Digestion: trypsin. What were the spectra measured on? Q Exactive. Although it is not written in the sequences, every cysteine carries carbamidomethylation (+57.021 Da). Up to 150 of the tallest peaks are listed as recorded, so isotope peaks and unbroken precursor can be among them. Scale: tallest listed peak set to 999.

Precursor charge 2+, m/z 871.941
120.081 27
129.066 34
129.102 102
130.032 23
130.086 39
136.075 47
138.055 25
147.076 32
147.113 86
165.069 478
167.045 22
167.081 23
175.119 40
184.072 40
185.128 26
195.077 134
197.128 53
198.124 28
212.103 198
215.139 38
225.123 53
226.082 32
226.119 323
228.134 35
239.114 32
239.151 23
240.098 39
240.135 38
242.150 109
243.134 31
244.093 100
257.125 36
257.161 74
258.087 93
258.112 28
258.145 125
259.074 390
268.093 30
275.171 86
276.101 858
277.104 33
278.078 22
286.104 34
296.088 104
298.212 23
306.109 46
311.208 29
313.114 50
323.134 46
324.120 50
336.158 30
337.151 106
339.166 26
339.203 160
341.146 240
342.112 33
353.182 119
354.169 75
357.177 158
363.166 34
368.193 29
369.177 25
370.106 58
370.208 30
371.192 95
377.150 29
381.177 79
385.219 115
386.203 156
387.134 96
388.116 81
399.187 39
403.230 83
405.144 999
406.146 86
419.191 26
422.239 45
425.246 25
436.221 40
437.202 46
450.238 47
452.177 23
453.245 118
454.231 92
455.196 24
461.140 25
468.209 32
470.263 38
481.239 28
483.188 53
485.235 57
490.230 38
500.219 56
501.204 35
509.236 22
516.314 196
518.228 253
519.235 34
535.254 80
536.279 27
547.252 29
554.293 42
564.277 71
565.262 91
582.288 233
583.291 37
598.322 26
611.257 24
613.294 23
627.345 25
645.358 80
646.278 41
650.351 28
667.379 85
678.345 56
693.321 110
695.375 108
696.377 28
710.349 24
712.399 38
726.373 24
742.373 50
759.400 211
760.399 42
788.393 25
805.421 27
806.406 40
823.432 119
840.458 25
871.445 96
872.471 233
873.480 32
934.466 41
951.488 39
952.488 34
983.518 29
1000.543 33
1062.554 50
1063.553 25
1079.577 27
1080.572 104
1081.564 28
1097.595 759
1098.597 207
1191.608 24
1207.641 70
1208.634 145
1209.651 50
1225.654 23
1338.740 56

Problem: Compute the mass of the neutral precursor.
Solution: That works out to 1741.867 Da: (m/z − 1.00728) × 2.

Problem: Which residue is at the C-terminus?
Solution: Lysine, K.

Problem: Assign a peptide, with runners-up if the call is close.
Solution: M[Oxidation]QELQPQINELQQK (very high, 99%)

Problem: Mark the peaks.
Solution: [(129.10, "y1-H2O"), (130.09, "y1-NH3"), (147.11, "y1"), (198.12, "int. QP-CO"), (212.10, "b2-CH4SO"), (215.14, "int. EL-CO"), (225.12, "int. EL-H2O"), (226.08, "int. NE-H2O"), (226.12, "int. QP"), (228.13, "int. IN"), (242.15, "int. LQ"), (243.13, "int. EL"), (244.09, "int. NE"), (257.13, "int. QQ"), (257.16, "y2-H2O"), (258.15, "y2-NH3"), (259.07, "b2-NH3"), (275.17, "y2"), (276.10, "b2"), (277.10, "b2 isotope"), (339.17, "int. INE-H2O"), (339.20, "int. LQP"), (341.15, "b3-CH4SO"), (353.18, "int. QEL-H2O"), (357.18, "int. INE"), (370.21, "int. LQQ"), (371.19, "int. QEL"), (377.15, "a3"), (385.22, "y3-H2O"), (386.20, "y3-NH3"), (387.13, "b3-H2O"), (388.12, "b3-NH3"), (403.23, "y3"), (405.14, "b3"), (406.15, "b3 isotope"), (453.25, "int. PQIN"), (454.23, "b4-CH4SO"), (470.26, "int. INEL"), (485.24, "int. QINE"), (490.23, "a4"), (500.22, "b4-H2O"), (501.20, "b4-NH3"), (516.31, "y4"), (518.23, "b4"), (519.24, "b4 isotope"), (582.29, "b5-CH4SO"), (583.29, "b5-CH4SO isotope"), (627.35, "y5-H2O"), (645.36, "y5"), (695.38, "int. PQINEL"), (696.38, "int. PQINEL isotope"), (742.37, "y6-NH3"), (759.40, "y6"), (760.40, "y6 isotope"), (983.52, "y8-NH3"), (1000.54, "y8"), (1079.58, "y9-H2O"), (1080.57, "y9-NH3"), (1097.60, "y9"), (1098.60, "y9 isotope"), (1207.64, "y10-H2O"), (1208.63, "y10-NH3"), (1225.65, "y10"), (1338.74, "y11")]

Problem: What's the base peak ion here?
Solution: m/z 405.144 = b3; the first 3 residues (MQE), charge 1+.